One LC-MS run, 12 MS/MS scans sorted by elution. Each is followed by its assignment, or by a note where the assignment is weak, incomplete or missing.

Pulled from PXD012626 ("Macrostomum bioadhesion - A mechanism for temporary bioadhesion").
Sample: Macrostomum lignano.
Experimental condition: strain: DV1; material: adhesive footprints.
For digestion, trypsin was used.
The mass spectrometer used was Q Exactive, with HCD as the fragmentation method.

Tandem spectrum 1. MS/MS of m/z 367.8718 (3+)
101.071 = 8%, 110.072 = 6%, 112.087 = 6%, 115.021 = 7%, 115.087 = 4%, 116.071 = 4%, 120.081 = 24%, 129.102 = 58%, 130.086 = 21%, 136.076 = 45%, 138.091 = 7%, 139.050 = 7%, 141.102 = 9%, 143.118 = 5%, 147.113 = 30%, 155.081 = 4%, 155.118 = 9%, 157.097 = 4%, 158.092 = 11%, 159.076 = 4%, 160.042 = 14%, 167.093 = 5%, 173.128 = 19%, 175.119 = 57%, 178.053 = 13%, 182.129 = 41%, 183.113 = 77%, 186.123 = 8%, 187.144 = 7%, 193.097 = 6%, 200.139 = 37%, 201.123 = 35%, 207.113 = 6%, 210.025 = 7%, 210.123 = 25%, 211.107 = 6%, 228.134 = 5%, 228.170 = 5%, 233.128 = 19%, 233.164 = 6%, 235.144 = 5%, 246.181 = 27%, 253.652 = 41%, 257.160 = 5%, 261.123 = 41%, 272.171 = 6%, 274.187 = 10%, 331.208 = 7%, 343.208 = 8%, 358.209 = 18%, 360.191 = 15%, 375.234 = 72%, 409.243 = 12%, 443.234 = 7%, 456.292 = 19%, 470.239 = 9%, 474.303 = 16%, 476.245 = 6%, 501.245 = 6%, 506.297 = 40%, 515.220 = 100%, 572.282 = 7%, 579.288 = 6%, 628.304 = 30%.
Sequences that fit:
1. (+57.02)-REGDLVTVR: tentative, 45%
2. RE(+57.02)GDLVTVR: speculative, 10%
3. REGD(+57.02)LVTVR: speculative, 10%
The fragments leave the site open.
Assigned peaks, assuming the first:
175.119: y1
274.187: y2
375.234: y3
474.303: y4
515.220: b4
628.304: b5
158.092: y1-NH3
257.160: y2-NH3
358.209: y3-NH3
456.292: y4-H2O
112.087: imm R-NH3

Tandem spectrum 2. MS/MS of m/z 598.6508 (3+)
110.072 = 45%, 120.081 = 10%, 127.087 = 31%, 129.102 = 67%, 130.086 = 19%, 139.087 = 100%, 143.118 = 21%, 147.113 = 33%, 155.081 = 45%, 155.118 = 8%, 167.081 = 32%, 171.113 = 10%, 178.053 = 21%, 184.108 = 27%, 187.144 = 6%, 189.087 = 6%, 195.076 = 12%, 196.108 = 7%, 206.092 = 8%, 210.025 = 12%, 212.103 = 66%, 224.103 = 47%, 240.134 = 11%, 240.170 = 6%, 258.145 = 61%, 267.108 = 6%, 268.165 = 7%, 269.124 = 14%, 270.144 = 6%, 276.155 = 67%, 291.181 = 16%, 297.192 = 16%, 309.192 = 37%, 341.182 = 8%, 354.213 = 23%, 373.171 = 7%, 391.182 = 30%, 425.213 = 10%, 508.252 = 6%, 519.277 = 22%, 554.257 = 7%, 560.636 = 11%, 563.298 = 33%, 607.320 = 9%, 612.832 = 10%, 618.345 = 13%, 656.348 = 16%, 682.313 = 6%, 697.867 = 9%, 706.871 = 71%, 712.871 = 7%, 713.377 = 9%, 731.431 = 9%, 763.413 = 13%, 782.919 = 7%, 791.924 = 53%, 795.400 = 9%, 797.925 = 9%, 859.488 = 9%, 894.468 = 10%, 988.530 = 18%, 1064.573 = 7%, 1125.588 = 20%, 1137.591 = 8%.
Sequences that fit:
1. (+57.02)-GPGITSVHEQLVKDEK: tentative, 40%
Assigned peaks:
147.113: y1
276.155: y2
391.182: y3
519.277: y4
618.345: y5
731.431: y6
859.488: y7
988.530: y8
1125.588: y9
563.298: y9++
612.832: y10++
656.348: y11++
706.871: y12++
763.413: y13++
791.924: y14++
560.636: y15+++
212.103: b2
269.124: b3
129.102: y1-H2O
130.086: y1-NH3
258.145: y2-H2O
373.171: y3-H2O
697.867: y12-H2O++
782.919: y14-H2O++
184.108: a2
127.087: int(PG-CO)
143.118: int(GI-CO)
155.081: int(PG)
171.113: int(GI)
189.087: int(TS)
267.108: int(HE)
268.165: int(PGI)
425.213: int(TSVH)
508.252: int(HEQL)
110.072: imm H

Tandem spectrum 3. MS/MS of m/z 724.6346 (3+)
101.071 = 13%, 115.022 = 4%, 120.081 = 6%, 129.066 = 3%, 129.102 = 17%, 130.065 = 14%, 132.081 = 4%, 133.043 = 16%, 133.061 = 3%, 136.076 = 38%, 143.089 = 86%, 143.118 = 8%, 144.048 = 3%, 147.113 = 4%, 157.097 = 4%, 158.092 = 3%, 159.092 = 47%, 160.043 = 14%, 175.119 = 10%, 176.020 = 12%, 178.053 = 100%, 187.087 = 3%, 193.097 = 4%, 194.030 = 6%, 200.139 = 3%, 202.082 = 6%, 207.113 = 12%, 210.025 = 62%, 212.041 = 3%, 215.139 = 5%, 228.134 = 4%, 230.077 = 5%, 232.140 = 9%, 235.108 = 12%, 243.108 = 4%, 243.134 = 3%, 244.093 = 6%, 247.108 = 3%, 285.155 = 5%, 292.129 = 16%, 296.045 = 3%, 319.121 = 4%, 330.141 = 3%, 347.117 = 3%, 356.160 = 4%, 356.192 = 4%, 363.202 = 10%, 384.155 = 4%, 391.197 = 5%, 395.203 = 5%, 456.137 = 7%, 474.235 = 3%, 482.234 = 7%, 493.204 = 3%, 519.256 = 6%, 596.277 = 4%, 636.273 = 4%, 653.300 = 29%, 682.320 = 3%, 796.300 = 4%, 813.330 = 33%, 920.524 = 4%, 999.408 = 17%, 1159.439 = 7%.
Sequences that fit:
1. YAGVQYSNQC(+57.02)WC(+57.02)GNSYGR picked at isotope +2: firm, 98%
Mods: carbamidomethylation on C10 and carbamidomethylation on C12 | Chemical formula: C92H128N28O30S2 | Share of listed intensity explained: 43% | Bonds covered: 14 of 17 | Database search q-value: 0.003
Assigned peaks:
175.119: y1
232.140: y2
395.203: y3
482.234: y4
596.277: y5
653.300: y6
813.330: y7
999.408: y8
1159.439: y9
235.108: b2
292.129: b3
391.197: b4
519.256: b5
682.320: b6
158.092: y1-NH3
636.273: y6-NH3
796.300: y7-NH3
207.113: a2
363.202: a4
228.134: int(AGV)
285.155: int(GVQ)
330.141: int(SNQ)
356.192: int(AGVQ)
493.204: int(QYSN)
101.071: imm Q
133.043: imm C(cam)
136.076: imm Y
159.092: imm W

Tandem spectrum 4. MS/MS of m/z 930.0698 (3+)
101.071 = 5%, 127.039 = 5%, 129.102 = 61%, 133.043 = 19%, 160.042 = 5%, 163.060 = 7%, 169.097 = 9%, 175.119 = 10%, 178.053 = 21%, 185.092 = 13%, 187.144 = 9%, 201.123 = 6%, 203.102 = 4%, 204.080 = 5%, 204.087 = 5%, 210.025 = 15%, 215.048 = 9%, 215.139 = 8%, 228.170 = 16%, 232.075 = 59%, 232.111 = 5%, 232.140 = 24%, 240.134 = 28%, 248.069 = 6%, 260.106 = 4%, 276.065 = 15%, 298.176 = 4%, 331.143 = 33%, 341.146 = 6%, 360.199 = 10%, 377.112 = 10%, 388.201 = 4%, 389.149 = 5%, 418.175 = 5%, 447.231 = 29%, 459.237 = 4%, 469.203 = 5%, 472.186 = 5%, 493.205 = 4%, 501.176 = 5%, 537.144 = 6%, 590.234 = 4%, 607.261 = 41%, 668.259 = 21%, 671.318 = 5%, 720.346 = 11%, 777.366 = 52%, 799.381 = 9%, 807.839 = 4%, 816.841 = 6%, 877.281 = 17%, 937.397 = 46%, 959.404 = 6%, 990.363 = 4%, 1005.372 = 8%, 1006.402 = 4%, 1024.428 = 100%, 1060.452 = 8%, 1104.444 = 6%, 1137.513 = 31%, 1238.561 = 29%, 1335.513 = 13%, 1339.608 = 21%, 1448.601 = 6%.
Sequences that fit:
1. AC(+57.02)VKPDQC(+57.02)TC(+57.02)DLTTLSC(+57.02)GLC(+57.02)SQGR picked at isotope +1: firm, 99%
Mods: carbamidomethylation on C2, carbamidomethylation on C8, carbamidomethylation on C10, carbamidomethylation on C17 and carbamidomethylation on C20 | Chemical formula: C108H183N35O41S5 | Share of listed intensity explained: 77% | Bonds covered: 20 of 23 | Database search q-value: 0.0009
Assigned peaks:
175.119: y1
232.140: y2
360.199: y3
447.231: y4
607.261: y5
720.346: y6
777.366: y7
937.397: y8
469.203: y8++
1024.428: y9
1137.513: y10
1238.561: y11
1339.608: y12
232.075: b2
331.143: b3
459.237: b4
671.318: b6
799.381: b7
959.404: b8
1060.452: b9
1335.513: b11
668.259: b11++
1448.601: b12
590.234: y5-NH3
816.841: b14-H2O++
204.080: a2
185.092: int(TT-H2O)
187.144: int(LT-CO)
201.123: int(LS)
203.102: int(TT)
215.139: int(LT)
228.170: int(VK)
232.111: int(C(+57.02)V-CO)
248.069: int(SC(+57.02))
260.106: int(C(+57.02)V)
276.065: int(C(+57.02)D)
341.146: int(PDQ)
377.112: int(TC(+57.02)D)
388.201: int(C(+57.02)VK)
389.149: int(C(+57.02)DL)
418.175: int(LSC(+57.02)G)
501.176: int(PDQC(+57.02))
537.144: int(C(+57.02)TC(+57.02)D)
101.071: imm Q
133.043: imm C(cam)

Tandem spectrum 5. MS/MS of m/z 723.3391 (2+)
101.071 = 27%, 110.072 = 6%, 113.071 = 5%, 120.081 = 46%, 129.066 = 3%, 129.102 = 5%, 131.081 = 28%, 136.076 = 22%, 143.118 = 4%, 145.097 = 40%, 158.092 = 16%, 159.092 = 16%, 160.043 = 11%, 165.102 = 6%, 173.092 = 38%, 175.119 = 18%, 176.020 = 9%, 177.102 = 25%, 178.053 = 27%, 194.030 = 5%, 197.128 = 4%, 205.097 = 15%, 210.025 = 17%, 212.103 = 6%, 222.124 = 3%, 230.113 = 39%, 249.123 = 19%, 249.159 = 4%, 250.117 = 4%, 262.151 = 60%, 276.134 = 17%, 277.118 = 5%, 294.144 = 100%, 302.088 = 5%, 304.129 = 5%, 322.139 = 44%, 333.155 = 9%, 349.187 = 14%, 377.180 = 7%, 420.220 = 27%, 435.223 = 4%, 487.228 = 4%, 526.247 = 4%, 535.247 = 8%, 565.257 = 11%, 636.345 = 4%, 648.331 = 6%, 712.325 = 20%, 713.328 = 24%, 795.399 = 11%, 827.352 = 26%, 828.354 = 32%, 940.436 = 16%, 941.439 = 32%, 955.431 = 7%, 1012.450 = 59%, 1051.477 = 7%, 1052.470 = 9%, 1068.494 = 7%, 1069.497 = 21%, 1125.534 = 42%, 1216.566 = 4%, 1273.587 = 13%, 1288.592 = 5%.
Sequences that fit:
1. TAGFQIDFSTDSR picked at isotope +1: firm, 99%
Mods: none | Chemical formula: C62H93N17O23 | Share of listed intensity explained: 47% | Bonds covered: 10 of 12 | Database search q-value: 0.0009
Assigned peaks:
175.119: y1
262.151: y2
565.257: y5
712.325: y6
827.352: y7
940.436: y8
173.092: b2
230.113: b3
377.180: b4
1068.494: b10
158.092: y1-NH3
212.103: b3-H2O
487.228: b5-H2O
1051.477: b10-NH3
145.097: a2
349.187: a4
276.134: int(AGF)
333.155: int(GFQ)
101.071: imm Q
120.081: imm F
713.328: y6 isotope
828.354: y7 isotope
941.439: y8 isotope
1069.497: b10 isotope

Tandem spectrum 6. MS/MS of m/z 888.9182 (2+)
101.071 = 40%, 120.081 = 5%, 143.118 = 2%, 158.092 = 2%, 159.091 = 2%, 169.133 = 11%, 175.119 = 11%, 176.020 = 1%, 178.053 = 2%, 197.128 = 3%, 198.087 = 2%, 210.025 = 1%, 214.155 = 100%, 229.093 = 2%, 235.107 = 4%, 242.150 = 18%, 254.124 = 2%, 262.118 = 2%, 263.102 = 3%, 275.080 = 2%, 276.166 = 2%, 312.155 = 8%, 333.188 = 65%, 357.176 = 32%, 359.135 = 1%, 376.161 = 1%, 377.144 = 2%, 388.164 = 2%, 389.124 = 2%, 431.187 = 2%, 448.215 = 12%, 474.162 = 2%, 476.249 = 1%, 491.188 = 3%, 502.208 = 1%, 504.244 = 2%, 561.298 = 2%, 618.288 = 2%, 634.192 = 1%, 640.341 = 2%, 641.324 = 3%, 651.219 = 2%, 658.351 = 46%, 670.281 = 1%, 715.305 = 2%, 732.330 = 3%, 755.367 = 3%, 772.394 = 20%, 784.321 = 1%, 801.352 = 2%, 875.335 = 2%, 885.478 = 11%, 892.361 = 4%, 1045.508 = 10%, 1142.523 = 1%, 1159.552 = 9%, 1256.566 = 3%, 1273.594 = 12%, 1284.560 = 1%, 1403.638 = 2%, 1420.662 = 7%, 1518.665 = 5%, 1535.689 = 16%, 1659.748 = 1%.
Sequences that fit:
1. (+57.02)-AIDFNNC(+57.02)LNPIDGTR: fair, 65%
Assigned peaks:
175.119: y1
276.166: y2
333.188: y3
448.215: y4
561.298: y5
658.351: y6
772.394: y7
885.478: y8
1045.508: y9
1159.552: y10
1273.594: y11
1420.662: y12
1535.689: y13
242.150: b2
357.176: b3
504.244: b4
618.288: b5
732.330: b6
892.361: b7
158.092: y1-NH3
431.187: y4-NH3
640.341: y6-H2O
641.324: y6-NH3
755.367: y7-NH3
1142.523: y10-NH3
1256.566: y11-NH3
1403.638: y12-NH3
1518.665: y13-NH3
715.305: b6-NH3
875.335: b7-NH3
101.071: a1
214.155: a2
476.249: a4
229.093: int(NN)
235.107: int(DF-CO)
262.118: int(FN)
263.102: int(DF)
275.080: int(NC(+57.02))
376.161: int(FNN)
377.144: int(DFN)
388.164: int(NC(+57.02)L)
389.124: int(NNC(+57.02))
491.188: int(DFNN)
502.208: int(NNC(+57.02)L)
120.081: imm F

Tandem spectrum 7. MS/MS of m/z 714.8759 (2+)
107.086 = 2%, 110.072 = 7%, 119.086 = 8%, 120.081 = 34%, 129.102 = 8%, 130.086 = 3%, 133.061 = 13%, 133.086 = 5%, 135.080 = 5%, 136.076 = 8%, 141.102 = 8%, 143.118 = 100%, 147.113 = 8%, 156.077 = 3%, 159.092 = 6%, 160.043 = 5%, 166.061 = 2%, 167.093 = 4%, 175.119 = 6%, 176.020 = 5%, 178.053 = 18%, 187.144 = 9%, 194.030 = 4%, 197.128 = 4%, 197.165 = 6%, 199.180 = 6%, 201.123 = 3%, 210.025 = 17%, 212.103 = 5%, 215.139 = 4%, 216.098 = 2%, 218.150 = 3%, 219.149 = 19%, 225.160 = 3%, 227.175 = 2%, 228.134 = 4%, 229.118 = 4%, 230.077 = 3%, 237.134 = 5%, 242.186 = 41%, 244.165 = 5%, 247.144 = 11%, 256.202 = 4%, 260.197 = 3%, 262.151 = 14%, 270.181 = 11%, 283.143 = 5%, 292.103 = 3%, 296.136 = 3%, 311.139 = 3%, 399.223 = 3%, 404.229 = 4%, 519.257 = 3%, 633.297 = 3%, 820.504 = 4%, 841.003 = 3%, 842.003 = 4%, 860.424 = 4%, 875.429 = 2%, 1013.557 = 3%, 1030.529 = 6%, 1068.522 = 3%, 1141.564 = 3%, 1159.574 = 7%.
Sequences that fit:
1. (+57.02)-IVEGLNLNDWAK: fair, 75%
Assigned peaks:
147.113: y1
218.150: y2
404.229: y3
519.257: y4
633.297: y5
860.424: y7
1030.529: y9
1159.574: y10
270.181: b2
399.223: b3
129.102: y1-H2O
130.086: y1-NH3
201.123: y2-NH3
1141.564: y10-H2O
143.118: a1
242.186: a2
228.134: int(LN)
229.118: int(VE)
230.077: int(ND)
159.092: imm W

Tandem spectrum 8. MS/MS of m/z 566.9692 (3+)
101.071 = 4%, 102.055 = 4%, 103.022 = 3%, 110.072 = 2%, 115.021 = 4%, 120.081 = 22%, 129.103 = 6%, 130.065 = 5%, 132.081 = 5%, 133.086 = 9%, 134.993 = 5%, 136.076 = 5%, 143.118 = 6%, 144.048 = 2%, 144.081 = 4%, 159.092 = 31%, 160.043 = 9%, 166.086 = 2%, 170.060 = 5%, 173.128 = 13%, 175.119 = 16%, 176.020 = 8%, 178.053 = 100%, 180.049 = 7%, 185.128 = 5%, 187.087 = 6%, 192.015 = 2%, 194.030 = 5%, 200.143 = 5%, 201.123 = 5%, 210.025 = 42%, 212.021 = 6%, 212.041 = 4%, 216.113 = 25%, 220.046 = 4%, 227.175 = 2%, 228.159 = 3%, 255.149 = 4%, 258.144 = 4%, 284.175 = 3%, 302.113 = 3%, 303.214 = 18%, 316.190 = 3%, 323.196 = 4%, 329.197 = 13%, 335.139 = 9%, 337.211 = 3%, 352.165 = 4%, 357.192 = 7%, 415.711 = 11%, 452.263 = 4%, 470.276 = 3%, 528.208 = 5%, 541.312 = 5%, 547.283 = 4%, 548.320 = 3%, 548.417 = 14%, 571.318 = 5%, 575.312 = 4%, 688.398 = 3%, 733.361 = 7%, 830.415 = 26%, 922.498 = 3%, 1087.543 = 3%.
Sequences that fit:
1. (+57.02)-WILAASGLPWEDKR: tentative, 50%
Assigned peaks:
175.119: y1
303.214: y2
547.283: y4
733.361: y5
830.415: y6
415.711: y6++
1087.543: y9
357.192: b2
470.276: b3
541.312: b4
452.263: b3-H2O
216.113: a1
329.197: a2
258.144: int(SGL)
528.208: int(PWED)
102.055: imm E
159.092: imm W

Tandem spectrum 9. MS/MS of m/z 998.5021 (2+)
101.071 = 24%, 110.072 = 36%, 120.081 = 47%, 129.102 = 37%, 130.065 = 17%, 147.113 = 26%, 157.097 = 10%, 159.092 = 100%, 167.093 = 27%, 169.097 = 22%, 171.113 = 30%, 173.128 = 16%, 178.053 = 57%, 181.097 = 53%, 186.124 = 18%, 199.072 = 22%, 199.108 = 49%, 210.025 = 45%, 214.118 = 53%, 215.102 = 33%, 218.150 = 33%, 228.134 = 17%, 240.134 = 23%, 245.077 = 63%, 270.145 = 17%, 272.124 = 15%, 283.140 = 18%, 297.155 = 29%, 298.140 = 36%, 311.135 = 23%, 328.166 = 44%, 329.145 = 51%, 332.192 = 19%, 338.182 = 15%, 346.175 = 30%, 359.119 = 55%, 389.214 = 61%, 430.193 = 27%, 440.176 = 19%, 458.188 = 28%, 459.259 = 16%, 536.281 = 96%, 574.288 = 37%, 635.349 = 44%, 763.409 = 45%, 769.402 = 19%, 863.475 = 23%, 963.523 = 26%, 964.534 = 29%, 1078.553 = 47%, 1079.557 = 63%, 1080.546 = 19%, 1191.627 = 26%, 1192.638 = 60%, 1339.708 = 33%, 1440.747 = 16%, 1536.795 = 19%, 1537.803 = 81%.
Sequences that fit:
1. GGVDEPTFLDTVQVFGNAK picked at isotope +2: firm, 99%
Mods: none | Chemical formula: C89H136N22O30 | Share of listed intensity explained: 56% | Bonds covered: 13 of 18 | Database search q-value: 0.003
Assigned peaks:
147.113: y1
218.150: y2
332.192: y3
389.214: y4
536.281: y5
635.349: y6
763.409: y7
963.523: y9
1078.553: y10
1191.627: y11
1536.795: y14
214.118: b3
329.145: b4
458.188: b5
129.102: y1-H2O
311.135: b4-H2O
440.176: b5-H2O
186.124: a3
430.193: a5
272.124: int(GVD)
328.166: int(PTF-H2O)
346.175: int(PTF)
459.259: int(PTFL)
574.288: int(PTFLD)
101.071: imm Q
120.081: imm F
964.534: y9 isotope
1079.557: y10 isotope
1192.638: y11 isotope
1537.803: y14 isotope

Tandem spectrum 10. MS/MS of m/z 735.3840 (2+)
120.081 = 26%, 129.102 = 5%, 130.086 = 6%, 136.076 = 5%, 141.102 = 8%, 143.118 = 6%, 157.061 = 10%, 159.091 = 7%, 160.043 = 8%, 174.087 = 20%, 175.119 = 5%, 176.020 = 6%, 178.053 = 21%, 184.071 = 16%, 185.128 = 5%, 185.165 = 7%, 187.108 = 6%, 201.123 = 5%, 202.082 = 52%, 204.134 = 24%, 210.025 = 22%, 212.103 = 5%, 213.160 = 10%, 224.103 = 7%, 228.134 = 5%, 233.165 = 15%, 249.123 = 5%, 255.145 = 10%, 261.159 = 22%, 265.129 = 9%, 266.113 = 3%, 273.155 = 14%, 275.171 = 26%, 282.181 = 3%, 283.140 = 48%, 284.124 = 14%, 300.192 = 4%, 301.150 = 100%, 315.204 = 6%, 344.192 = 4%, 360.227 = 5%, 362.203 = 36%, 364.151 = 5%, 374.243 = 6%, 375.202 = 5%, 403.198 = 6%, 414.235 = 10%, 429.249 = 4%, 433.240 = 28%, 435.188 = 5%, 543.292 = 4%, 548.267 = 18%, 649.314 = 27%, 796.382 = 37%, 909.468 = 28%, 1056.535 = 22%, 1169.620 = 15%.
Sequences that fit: unidentified

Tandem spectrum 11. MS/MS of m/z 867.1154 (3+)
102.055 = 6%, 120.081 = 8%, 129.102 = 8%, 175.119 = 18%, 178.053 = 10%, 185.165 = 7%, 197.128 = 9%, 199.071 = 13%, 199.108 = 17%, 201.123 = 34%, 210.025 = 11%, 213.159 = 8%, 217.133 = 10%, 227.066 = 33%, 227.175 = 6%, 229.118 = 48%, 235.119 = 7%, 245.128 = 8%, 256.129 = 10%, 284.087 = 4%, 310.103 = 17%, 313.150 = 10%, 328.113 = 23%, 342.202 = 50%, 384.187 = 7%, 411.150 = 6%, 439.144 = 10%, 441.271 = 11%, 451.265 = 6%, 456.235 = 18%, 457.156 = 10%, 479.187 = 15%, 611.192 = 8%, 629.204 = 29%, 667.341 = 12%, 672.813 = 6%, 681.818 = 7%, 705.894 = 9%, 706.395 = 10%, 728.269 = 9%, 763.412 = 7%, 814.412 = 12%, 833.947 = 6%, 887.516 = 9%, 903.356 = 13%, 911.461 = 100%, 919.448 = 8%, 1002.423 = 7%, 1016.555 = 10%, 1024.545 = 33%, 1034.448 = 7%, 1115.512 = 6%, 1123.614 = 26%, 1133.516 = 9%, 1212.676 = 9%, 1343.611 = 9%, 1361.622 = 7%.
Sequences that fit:
1. DLIVPHEDPSGNSLVLPFSEYLR picked at isotope +2: firm, 99%
Mods: none | Chemical formula: C118H181N29O37 | Share of listed intensity explained: 58% | Bonds covered: 12 of 22 | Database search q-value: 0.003
Assigned peaks:
175.119: y1
451.265: y3
667.341: y5
814.412: y6
911.461: y7
456.235: y7++
1024.545: y8
1123.614: y9
229.118: b2
342.202: b3
441.271: b4
919.448: b8
1361.622: b13
1343.611: b13-H2O
672.813: b13-NH3++
201.123: a2
185.165: int(IV-CO)
197.128: int(VP)
213.159: int(IV)
217.133: int(PF-CO)
227.175: int(LI)
235.119: int(PH)
245.128: int(PF)
479.187: int(PHED)
102.055: imm E
120.081: imm F

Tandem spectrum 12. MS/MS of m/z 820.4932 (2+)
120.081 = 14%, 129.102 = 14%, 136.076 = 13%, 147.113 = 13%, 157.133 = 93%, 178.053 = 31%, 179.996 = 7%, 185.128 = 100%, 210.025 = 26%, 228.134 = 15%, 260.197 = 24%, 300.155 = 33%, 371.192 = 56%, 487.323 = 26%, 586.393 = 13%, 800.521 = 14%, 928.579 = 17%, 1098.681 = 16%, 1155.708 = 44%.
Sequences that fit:
1. AIADLGGLQTLVNILK picked at isotope +1: firm, 99%
Mods: none | Chemical formula: C74H131N19O22 | Share of listed intensity explained: 84% | Bonds covered: 10 of 15 | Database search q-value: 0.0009
Assigned peaks:
147.113: y1
260.197: y2
487.323: y4
586.393: y5
800.521: y7
928.579: y8
1098.681: y10
1155.708: y11
185.128: b2
371.192: b4
129.102: y1-H2O
157.133: a2
228.134: int(NI)
300.155: int(IAD)